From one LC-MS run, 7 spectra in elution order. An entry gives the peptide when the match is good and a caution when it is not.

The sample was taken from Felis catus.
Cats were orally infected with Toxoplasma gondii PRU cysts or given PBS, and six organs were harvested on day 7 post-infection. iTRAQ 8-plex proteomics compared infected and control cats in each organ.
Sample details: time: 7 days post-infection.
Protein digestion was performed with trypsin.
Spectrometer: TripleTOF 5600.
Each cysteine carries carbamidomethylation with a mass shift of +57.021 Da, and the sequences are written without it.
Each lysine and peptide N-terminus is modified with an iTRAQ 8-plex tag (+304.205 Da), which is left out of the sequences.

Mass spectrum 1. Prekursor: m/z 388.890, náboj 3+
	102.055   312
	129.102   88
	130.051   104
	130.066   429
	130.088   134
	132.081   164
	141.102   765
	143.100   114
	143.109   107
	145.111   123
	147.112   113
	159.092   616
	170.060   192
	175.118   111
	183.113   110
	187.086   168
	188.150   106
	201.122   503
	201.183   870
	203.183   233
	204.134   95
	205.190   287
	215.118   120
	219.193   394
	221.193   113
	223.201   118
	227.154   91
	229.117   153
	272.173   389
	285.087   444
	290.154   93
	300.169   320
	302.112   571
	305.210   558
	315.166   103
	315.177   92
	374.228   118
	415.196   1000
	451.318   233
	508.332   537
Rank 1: unassigned

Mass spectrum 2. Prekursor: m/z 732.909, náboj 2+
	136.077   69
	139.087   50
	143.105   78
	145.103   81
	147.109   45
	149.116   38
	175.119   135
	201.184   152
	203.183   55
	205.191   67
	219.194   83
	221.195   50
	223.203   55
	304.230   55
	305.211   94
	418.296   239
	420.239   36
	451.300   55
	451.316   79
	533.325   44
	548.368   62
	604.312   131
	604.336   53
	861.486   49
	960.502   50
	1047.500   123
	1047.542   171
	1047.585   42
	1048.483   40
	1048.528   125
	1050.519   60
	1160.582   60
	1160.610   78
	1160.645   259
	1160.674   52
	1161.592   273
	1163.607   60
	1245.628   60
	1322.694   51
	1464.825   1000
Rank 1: SLVADANLMAR (prob. 40%) or ISGQNSSVRGR (prob. 5%) or LSVADANLMAR (prob. 5%)
Annotated peaks under the best match:
mz,ion
175.119,y1 +R
604.312,y5
960.502,y9
861.486,b6
305.211,intact tag

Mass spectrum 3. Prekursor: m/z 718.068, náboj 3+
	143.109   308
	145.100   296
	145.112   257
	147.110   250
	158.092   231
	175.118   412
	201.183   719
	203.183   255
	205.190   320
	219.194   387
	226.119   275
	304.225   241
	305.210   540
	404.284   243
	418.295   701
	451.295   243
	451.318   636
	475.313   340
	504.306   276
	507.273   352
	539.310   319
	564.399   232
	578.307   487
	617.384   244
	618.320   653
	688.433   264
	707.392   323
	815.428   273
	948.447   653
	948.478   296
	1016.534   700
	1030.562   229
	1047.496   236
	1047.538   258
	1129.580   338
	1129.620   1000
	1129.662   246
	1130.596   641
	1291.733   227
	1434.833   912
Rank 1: no confident match

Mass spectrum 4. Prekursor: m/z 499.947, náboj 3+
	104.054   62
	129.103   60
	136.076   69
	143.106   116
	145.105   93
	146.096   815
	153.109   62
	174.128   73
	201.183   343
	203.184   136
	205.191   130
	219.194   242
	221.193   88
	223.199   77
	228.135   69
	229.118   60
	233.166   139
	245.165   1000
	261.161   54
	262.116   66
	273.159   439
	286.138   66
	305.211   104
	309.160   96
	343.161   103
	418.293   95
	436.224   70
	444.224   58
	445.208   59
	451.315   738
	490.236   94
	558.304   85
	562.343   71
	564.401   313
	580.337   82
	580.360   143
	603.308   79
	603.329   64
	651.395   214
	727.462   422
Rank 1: unassigned

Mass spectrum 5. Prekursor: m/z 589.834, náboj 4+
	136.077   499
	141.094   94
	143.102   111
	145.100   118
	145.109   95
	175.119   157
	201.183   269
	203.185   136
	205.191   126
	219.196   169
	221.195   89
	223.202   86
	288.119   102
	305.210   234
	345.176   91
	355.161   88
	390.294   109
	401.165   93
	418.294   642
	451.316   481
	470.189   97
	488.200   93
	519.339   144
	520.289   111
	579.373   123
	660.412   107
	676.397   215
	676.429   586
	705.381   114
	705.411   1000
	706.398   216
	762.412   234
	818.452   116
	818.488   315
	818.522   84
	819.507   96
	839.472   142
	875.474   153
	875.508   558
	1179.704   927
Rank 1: no reliable match

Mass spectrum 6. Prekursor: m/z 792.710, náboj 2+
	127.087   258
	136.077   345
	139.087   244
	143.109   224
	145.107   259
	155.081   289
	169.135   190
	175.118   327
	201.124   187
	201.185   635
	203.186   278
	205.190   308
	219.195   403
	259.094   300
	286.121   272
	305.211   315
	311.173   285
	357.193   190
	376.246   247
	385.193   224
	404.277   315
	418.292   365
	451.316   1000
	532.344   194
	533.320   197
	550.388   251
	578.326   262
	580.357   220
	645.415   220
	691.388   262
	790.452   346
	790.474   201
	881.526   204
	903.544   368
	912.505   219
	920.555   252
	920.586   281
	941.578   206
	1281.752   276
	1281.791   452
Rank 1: no confident match

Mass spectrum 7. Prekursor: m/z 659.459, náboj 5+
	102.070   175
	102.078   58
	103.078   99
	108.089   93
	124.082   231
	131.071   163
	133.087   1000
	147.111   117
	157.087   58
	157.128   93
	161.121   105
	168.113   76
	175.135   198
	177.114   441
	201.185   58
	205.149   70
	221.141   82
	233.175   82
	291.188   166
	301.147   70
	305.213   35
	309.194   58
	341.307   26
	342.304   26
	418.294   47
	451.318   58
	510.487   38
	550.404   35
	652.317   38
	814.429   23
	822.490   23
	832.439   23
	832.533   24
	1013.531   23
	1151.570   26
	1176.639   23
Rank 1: no confident match